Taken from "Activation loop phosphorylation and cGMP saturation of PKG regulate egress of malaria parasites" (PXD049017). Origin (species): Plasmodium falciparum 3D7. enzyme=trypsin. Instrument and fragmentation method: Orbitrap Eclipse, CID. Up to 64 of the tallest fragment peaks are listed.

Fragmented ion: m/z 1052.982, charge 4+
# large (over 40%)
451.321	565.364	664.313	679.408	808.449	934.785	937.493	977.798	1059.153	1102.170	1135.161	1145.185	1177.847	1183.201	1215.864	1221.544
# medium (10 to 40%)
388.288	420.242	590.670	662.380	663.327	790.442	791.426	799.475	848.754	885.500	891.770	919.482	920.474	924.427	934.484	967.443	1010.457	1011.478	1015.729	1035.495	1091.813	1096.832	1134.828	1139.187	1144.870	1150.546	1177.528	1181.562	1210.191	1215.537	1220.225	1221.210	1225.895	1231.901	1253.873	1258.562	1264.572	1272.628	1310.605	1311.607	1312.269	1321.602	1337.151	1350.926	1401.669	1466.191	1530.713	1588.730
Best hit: (+304.21)-NEDK(+304.21)K(+304.21)S(+79.97)GDEEEEEEEEEEDEENNK(+304.21)
Probability: 90%
Mods: a TMTpro tag on the N-terminus, a TMTpro tag on K4, a TMTpro tag on K5, phosphorylation on S6 and a TMTpro tag on K24
Intensity explained: 36%
Bond coverage: 9 of 23
Protein match: DNA/RNA-binding protein ALBA2 (ALBA2, Q8IDN4)
Position in protein: 93-116
Marked peaks:
  451.321 y1
  565.364 y2
  679.408 y3
  808.449 y4
  937.493 y5
  1181.562 y7
  1310.605 y8
  1221.210 y22³⁺
  663.327 b3
  1215.537 b22³⁺
  662.380 y3-NH3
  790.442 y4-H2O
  791.426 y4-NH3
  919.482 y5-H2O
  920.474 y5-NH3
  1035.495 y6-NH3
  1215.864 b22³⁺ M+1
  1221.544 y22³⁺ M+1
  1311.607 y8 M+1